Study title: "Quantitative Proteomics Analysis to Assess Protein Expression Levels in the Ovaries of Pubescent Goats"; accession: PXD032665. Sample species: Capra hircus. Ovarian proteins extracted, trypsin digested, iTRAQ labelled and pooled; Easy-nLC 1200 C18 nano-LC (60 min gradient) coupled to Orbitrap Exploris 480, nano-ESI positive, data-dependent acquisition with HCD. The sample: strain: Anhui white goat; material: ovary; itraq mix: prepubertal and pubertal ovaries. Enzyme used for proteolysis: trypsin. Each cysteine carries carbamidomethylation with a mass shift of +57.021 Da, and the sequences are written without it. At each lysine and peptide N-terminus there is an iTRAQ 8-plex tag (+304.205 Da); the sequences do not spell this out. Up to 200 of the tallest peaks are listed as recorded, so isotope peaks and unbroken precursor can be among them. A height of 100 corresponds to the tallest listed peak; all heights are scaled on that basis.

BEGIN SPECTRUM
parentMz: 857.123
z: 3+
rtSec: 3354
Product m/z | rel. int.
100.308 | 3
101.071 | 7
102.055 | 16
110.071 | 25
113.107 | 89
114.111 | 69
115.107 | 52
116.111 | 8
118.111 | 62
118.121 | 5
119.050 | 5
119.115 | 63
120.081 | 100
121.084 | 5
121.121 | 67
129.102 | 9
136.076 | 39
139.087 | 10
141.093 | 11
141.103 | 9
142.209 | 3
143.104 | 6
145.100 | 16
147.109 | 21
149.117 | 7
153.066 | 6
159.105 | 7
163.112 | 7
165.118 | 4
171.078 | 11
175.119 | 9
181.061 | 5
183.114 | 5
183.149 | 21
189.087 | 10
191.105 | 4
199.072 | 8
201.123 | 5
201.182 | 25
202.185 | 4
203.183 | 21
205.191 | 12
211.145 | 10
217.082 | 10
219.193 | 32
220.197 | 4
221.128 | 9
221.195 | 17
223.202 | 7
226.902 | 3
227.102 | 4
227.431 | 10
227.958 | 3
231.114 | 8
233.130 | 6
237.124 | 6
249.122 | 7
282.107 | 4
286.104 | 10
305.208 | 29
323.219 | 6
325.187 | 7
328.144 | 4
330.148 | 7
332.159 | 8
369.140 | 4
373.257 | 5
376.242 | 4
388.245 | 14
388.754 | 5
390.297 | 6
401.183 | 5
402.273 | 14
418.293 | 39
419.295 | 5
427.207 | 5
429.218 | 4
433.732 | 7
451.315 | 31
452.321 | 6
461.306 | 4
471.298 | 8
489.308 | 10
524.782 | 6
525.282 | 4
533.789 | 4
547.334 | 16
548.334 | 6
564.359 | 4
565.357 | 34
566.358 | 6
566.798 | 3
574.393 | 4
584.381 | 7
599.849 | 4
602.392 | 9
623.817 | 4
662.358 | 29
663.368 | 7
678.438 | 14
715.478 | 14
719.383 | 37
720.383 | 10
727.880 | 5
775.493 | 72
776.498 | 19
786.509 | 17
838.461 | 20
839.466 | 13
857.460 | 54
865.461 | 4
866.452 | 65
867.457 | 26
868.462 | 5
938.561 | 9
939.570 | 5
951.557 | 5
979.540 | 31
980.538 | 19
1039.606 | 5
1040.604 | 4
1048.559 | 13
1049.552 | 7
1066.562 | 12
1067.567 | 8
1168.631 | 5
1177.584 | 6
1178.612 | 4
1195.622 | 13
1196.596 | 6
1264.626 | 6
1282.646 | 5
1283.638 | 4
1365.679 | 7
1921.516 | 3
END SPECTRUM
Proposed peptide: IEN[Deamidated]GFLSESTFTYPLNK
Confidence: secure
Elemental formula: C104[13C]14H181N25[15N]2O36 | Matched intensity: 62% | Bonds covered: 15 of 16 | Protein: Complement factor H (CFH, A0A452FF76) | Protein's organism: Capra hircus | Residues whose order the peaks leave open: T10-F11
Fragment annotation:
tag reporter: 113.107
y4: 775.493
tag reporter: 114.111
tag reporter: 121.121
b5: 866.452
tag reporter: 119.115
tag reporter: 118.111
tag reporter: 115.107
imm. Y: 136.076
b1: 418.293
b4: 719.383
y2: 565.357
y1: 451.315
b6: 979.540
intact tag: 305.208
b3: 662.358
b5 isotope: 867.457
int. PL-CO: 183.149
a5: 838.461
y4 isotope: 776.498
b6 isotope: 980.538
imm. E: 102.055
b2: 547.334
y4^2: 388.245
y3: 678.438
a5 isotope: 839.466
b8: 1195.622
b7-H2O: 1048.559
b7: 1066.562
int. SE: 217.082
int. PL: 211.145
b4 isotope: 720.383
int. ST: 189.087
y5: 938.561
int. TF-CO: 221.128
int. SE-H2O: 199.072
tag reporter: 116.111
b7 isotope: 1067.567
int. TF-H2O: 231.114
b10-H2O: 1365.679
int. PLN: 325.187
int. TF: 249.122
b3 isotope: 663.368
y1 isotope: 452.321
y2 isotope: 566.358
b9-H2O: 1264.626
b2 isotope: 548.334
b8-H2O: 1177.584
a1: 390.297
tag reporter: 118.121
y6: 1039.606
b9: 1282.646
y5 isotope: 939.570
b5 2nd isotope: 868.462
b1 isotope: 419.295
int. LS: 201.123
y6 isotope: 1040.604